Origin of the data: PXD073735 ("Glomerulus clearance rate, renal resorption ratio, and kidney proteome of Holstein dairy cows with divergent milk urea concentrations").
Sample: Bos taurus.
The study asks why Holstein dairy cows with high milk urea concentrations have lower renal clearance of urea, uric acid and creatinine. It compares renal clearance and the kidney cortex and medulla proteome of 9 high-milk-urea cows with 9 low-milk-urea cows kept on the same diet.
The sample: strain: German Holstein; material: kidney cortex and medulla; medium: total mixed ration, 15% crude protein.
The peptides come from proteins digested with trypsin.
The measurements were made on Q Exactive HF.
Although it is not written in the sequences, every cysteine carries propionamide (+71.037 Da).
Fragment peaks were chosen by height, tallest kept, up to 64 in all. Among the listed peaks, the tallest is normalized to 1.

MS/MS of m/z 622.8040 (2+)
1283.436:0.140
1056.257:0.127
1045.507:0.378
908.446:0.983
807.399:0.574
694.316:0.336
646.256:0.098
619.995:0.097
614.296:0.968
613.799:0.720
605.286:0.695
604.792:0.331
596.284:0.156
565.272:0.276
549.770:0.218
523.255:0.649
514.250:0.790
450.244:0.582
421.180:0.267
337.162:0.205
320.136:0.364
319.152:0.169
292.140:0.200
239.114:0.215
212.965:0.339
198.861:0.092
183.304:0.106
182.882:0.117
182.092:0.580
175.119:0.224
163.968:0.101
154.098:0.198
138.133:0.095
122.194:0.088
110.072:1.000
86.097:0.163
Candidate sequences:
1. QAHTLEDFQR 0.99
Modifications: none
Monoisotopic mass: 1243.5945 Da
Explained intensity: 76%
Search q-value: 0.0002
From protein: 3-hydroxyacyl-CoA dehydrogenase type-2 (HSD17B10, O02691)
Location: 107-116
Precursor neutral mass: 1243.593 Da
Termini: one end was not made by the enzyme
Annotation: 110.07 immonium H, 908.45 y7+, 614.30 prec-NH3++, 514.25 y8-H2O++, 613.80 prec-H2O++, 523.26 y8++, 450.24 y3+, 182.09 b2-H2O+, 807.40 y6+, 1045.51 y8+, 320.14 b3-NH3+, 694.32 y5+, 565.27 y4+, 421.18 b4-NH3+, 175.12 y1+, 549.77 y9-H2O++, 239.11 int(HT), 337.16 b3+, 319.15 b3-H2O+, 86.10 immonium L/I